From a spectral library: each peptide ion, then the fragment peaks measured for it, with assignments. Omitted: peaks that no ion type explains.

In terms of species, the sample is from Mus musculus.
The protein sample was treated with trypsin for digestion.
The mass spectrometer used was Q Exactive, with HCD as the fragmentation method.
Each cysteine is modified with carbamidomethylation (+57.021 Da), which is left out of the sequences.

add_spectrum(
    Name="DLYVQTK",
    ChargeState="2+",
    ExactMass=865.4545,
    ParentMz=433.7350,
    data=[(638.349, 21, "y5"), (475.286, 17, "y4"), (391.195, 5, "YVQ internal"), (376.218, 5, "y3"), (359.193, 6, "y3-NH3"), (358.209, 10, "y3-H2O"), (248.161, 10, "y2"), (230.149, 4, "y2-H2O"), (229.118, 13, "b2"), (211.108, 2, "b2-H2O"), (201.123, 100, "a2"), (147.113, 28, "y1"), (136.076, 36, "imm Y"), (130.086, 16, "y1-NH3"), (129.102, 26, "y1-H2O"), (101.071, 14, "imm Q"), (88.040, 6, "a1"), (86.097, 61, "imm L/I"), (84.081, 32, "imm K-NH3"), (84.045, 15, "imm Q-NH3"), (74.061, 10, "imm T"), (72.081, 36, "imm V")]
)
Chance of being right: 0.95

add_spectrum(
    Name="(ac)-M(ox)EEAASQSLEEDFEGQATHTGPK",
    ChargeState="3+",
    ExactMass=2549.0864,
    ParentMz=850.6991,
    data=[(1545.677, 24, "y14"), (1416.638, 23, "y13"), (1287.609, 21, "y12"), (1181.525, 20, "y22²⁺ isotope"), (1181.031, 13, "y22²⁺"), (1172.553, 27, "y11"), (1116.502, 10, "y21²⁺"), (1107.488, 5, "y21-H2O²⁺"), (1052.487, 27, "y20²⁺ isotope"), (1051.982, 16, "y20²⁺"), (1043.478, 8, "y20-NH3²⁺"), (1025.498, 22, "y10"), (1016.465, 21, "y19²⁺"), (1007.961, 7, "y19-NH3²⁺"), (1007.484, 7, "y10-H2O"), (980.948, 23, "y18²⁺"), (972.444, 10, "y18-NH3²⁺"), (928.426, 7, "y17-H2O²⁺"), (896.456, 41, "y9"), (873.395, 26, "y16²⁺"), (864.400, 6, "y16-H2O²⁺"), (839.439, 7, "y8"), (829.892, 8, "y15²⁺"), (773.350, 6, "y14²⁺"), (711.383, 20, "y7"), (640.337, 13, "y6"), (539.293, 14, "y5"), (522.268, 9, "y5-NH3"), (519.176, 22, "b4"), (448.139, 29, "b3"), (402.234, 18, "y4"), (384.140, 7, "b3-CH4SO"), (330.129, 44, "EEA internal"), (319.096, 21, "b2"), (312.119, 21, "EEA-H2O internal"), (301.187, 11, "y3"), (259.092, 40, "EE internal"), (255.097, 12, "b2-CH4SO"), (244.166, 7, "y2"), (241.081, 13, "EE-H2O internal"), (231.096, 9, "EE-CO internal"), (216.098, 13, "SQ internal"), (201.123, 18, "SL internal"), (190.053, 100, "b1")]
)
Chance of being right: 0.99